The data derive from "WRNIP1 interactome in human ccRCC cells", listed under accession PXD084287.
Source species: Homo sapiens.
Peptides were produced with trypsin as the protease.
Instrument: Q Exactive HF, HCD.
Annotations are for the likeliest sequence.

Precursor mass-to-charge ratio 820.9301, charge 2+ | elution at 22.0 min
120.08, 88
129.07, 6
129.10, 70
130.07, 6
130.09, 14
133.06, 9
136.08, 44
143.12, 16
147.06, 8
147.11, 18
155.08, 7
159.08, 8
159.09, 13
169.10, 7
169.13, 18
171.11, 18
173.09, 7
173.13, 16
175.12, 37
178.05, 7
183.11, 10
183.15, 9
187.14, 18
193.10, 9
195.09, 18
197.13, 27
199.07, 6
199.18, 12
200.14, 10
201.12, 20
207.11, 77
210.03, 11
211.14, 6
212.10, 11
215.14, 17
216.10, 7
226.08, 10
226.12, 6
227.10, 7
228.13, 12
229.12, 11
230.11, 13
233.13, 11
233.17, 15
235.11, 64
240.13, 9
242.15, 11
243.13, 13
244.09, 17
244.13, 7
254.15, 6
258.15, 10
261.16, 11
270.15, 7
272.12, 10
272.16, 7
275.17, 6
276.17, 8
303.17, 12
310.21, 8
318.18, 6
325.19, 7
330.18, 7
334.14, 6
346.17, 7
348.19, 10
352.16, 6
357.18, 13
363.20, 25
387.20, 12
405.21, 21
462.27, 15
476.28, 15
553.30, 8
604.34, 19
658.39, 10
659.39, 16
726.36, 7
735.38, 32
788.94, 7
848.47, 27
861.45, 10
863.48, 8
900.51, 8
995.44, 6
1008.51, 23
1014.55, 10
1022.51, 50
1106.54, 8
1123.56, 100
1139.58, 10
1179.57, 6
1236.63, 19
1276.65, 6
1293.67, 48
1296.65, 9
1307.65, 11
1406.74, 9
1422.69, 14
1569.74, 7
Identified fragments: 1123.56 is y9, 120.08 is imm. F, 207.11 is a2, 235.11 is b2, 1022.51 is y8, 1293.67 is y11, 175.12 is y1, 735.38 is y6, 848.47 is y7, 197.13 is internal LT-H2O, 363.20 is y3, 405.21 is b4, 201.12 is internal IS, 604.34 is y5, 1236.63 is y10, 171.11 is internal LG, 187.14 is internal LT-CO, 215.14 is internal LT, 173.13 is internal IS-CO, 143.12 is internal LG-CO, 476.28 is y4, 233.17 is internal FL-CO, 387.20 is b4-H2O, 261.16 is internal FL, 242.15 is internal QI, 348.19 is b3, 183.11 is internal IS-H2O, 1406.74 is y12, 276.17 is y2, 1106.54 is y9-NH3, 346.17 is y3-NH3, 272.16 is internal GLT, 1276.65 is y11-NH3, 254.15 is internal GLT-H2O, 318.18 is internal FLG
Leading candidate: SFLGLTC(pam)LMQISTR
Match confidence: 90%
Modified residues: propionamide on C7
Molecular formula: C71H121N19O21S2
Theoretical neutral mass: 1639.8426 Da
Precursor error: +1.9 ppm
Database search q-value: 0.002
Source protein: Exosome complex component 10 (EXOSC10, Q01780)
Location: 321-334